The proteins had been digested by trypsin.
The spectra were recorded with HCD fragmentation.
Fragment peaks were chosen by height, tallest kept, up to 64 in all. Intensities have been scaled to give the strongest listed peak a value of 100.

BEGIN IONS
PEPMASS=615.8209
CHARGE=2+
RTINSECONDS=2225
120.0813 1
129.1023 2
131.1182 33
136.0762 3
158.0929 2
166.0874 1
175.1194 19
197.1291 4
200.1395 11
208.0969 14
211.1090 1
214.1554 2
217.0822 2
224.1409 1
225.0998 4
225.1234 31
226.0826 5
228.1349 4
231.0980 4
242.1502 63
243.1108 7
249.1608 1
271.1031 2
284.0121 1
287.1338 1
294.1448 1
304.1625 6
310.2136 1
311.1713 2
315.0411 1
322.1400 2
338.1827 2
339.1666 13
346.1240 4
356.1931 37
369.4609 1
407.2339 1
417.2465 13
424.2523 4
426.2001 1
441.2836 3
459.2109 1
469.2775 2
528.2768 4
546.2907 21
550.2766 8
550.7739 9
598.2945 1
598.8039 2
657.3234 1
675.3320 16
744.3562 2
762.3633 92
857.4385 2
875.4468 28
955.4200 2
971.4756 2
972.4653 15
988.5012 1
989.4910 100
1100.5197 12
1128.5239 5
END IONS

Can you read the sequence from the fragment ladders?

Precursor at m/z 615.8209 and 2+, hence neutral mass 1229.627 Da.

Start at 19.018 (water plus a proton) and follow the y series from the C-terminus:
y1 175.1194: +156.1016 = R
y2 304.1625: +129.0431 = possibly E
y3 417.2465: +113.0840 = L/I
y4 546.2907: +129.0442 = E
y5 675.3320: +129.0413 = E
y6 762.3633: +87.0313 = S
y7 875.4468: +113.0835 = L/I
y8 989.4910: +114.0442 = N
Beyond the last y ion, up to the whole peptide (MH+): 241.14 = perhaps L/I + Q (order unknown)

Here is the b series, read from the N-terminus and starting from a proton (1.007):
b2 242.1502: +241.1429 = perhaps L/I + Q (order unknown)
b3 356.1931: +114.0429 = N
b4 469.2775: +113.0844 = L/I

These singly charged ions give only part of the sequence: (241.1429 Da)NLSEEL(129.0431 Da)R. L stands for leucine or isoleucine, which have the same mass.

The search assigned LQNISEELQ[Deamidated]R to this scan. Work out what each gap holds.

241.1429: LQ, 241.143 by calculation
129.0431: Q[Deamidated], 129.043 by calculation
Calculated mass 1229.625 Da; observed 1229.627 Da.

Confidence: 99%
Assignments: 158.0929 [y1-NH3], 175.1194 [y1], 200.1395 [int(NI-CO)], 214.1554 [a2], 217.0822 [int(SE)], 224.1409 [b2-H2O], 225.1234 [b2-NH3], 228.1349 [int(NI)], 242.1502 [b2], 243.1108 [int(QN)], 287.1338 [y2-NH3], 304.1625 [y2], 338.1827 [b3-H2O], 339.1666 [b3-NH3], 346.1240 [int(SEE)], 356.1931 [b3], 417.2465 [y3], 441.2836 [a4], 459.2109 [int(ISEE)], 469.2775 [b4], 528.2768 [y4-H2O], 546.2907 [y4], 550.2766 [y9-H2O^2], 550.7739 [y9-H2O^2 13C], 657.3234 [y5-H2O], 675.3320 [y5], 744.3562 [y6-H2O], 762.3633 [y6], 857.4385 [y7-H2O], 875.4468 [y7], 971.4756 [y8-H2O], 972.4653 [y8-NH3], 989.4910 [y8], 1100.5197 [y9-NH3]